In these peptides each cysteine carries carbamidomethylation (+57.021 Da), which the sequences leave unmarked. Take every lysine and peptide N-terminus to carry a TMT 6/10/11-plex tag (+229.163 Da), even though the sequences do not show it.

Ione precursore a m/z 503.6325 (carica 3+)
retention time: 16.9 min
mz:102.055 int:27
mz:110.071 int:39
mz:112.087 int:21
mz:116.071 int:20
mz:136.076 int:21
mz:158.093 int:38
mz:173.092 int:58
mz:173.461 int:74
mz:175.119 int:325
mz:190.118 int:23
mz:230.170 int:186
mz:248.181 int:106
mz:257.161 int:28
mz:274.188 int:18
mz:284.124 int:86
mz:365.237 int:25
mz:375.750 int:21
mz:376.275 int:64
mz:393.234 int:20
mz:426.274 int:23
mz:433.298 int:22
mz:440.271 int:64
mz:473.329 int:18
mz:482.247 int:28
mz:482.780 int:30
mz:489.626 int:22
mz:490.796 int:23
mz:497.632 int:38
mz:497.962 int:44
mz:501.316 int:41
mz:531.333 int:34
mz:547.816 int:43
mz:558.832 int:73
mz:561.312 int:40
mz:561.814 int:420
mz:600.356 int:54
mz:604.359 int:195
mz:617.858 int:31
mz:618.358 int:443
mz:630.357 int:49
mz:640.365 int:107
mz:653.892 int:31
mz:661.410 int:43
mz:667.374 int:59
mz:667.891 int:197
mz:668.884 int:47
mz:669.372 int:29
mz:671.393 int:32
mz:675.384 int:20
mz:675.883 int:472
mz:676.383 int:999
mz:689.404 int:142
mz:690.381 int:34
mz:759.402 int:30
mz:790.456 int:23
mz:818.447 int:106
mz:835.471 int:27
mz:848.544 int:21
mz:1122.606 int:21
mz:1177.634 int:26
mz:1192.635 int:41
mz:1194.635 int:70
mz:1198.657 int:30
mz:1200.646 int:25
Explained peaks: 175.119 is y1, 274.188 is y2, 501.316 is y4, 630.357 is y5, 759.402 is y6, 558.832 is y7(2+), 393.234 is b1, 375.750 is b2(2+), 440.271 is b3(2+), 561.814 is b5(2+), 618.358 is b6(2+), 667.891 is b7(2+), 158.093 is y1-NH3, 257.161 is y2-NH3, 365.237 is a1, 497.632 is p-H2O(3+), 497.962 is p-NH3(3+), 102.055 is imm(E), 112.087 is imm(R-NH3), 136.076 is imm(Y), 230.170 is cleaved tag
Peptide: YKEENLVR (0.99)
Elemental formula: C62[13C]8H115N15[15N]2O19; Calculated monoisotopic mass: 1507.8764 Da; Error: -0.5 ppm; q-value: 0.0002; From protein: Mechanosensitive cation channel TMEM63A (TMEM63A, O94886); Location: 220-227

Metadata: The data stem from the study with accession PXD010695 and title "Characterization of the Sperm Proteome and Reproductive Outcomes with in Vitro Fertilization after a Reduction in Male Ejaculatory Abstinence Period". Taxonomy: Homo sapiens. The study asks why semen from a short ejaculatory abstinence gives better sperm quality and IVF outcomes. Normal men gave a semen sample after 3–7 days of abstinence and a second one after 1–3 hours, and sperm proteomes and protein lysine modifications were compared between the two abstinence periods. Sperm proteins digested with trypsin; label-free LC-MS/MS proteomics and analysis of lysine modifications (trimethyl, butyryl, propionyl, malonyl). Experimental condition: material: sperm from semen; clinical group: normal. Proteolysis: trypsin. For these measurements the instrument was Orbitrap Fusion and fragmentation was done by HCD.